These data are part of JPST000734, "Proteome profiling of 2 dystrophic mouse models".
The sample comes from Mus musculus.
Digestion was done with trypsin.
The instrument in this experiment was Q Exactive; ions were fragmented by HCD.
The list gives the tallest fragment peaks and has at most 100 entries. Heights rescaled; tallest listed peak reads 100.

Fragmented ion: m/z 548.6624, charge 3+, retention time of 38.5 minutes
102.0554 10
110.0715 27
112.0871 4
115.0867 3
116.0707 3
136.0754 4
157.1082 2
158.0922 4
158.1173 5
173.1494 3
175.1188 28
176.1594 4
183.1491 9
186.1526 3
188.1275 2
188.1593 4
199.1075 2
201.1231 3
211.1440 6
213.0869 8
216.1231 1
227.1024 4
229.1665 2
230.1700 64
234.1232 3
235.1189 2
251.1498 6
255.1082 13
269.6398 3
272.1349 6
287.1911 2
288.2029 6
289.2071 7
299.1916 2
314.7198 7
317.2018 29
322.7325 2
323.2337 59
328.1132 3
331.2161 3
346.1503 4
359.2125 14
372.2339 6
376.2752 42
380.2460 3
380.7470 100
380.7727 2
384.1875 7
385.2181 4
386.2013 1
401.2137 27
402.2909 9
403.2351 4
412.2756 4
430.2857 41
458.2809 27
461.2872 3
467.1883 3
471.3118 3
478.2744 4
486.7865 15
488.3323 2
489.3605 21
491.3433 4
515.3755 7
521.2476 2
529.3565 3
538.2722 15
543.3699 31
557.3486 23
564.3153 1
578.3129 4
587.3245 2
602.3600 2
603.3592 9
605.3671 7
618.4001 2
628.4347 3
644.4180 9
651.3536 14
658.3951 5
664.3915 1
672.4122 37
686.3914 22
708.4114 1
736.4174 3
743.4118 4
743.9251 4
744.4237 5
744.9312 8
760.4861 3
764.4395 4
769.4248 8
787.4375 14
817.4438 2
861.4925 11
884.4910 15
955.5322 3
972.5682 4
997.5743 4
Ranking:
1) (+229.16)-SLLEPDDRIK(+229.16) - confident, 99%
Modifications: a TMT 6/10/11-plex tag on the N-terminus and a TMT 6/10/11-plex tag on K10
Neutral mass: 1642.965 Da
Order taken from the database: P5-D6
Peak annotations: 376.28 y1+, 489.36 y2+, 323.23 y3++, 760.49 y4+, 380.75 y4++, 972.57 y6+, 486.79 y6++, 664.39 y9++, 317.20 b1+, 430.29 b2+, 543.37 b3+, 672.41 b4+, 884.49 b6+, 578.31 b8++, 628.43 y3-NH3+, 314.72 y3-NH3++, 372.23 y4-NH3++, 955.53 y6-NH3+, 478.27 y6-NH3++, 412.28 b2-H2O+, 289.21 a1+, 402.29 a2+, 515.38 a3+, 644.42 a4+, 199.11 int(EP-CO), 213.09 int(PD), 227.10 int(EP), 272.13 int(DR), 328.11 int(PDD), 385.22 int(DRI), 102.06 imm E, 112.09 imm R-NH3, 230.17 cleaved tag